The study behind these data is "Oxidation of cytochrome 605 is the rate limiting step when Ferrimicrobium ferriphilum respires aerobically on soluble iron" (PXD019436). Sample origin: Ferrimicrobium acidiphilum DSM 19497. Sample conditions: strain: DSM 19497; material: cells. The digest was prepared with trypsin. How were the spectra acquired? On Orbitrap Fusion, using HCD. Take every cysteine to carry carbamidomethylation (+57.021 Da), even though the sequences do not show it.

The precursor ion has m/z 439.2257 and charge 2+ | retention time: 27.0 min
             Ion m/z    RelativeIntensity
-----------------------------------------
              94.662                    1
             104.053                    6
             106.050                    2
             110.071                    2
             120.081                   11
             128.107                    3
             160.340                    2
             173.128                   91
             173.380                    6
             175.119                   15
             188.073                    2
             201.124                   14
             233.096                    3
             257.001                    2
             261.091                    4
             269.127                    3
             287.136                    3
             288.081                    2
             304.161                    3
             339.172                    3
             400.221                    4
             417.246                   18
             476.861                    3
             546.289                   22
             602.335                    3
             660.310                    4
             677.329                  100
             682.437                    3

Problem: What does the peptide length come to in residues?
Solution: Residues: 7.

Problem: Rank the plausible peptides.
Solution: SIMELER
Confidence in the match: 99%
Other contenders: none

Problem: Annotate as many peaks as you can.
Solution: [(104.053, "imm M"), (173.128, "a2"), (175.119, "y1"), (201.124, "b2"), (233.096, "internal ME-CO"), (261.091, "internal ME"), (287.136, "y2-NH3"), (304.161, "y2"), (339.172, "y5^2+"), (400.221, "y3-NH3"), (417.246, "y3"), (546.289, "y4"), (677.329, "y5")]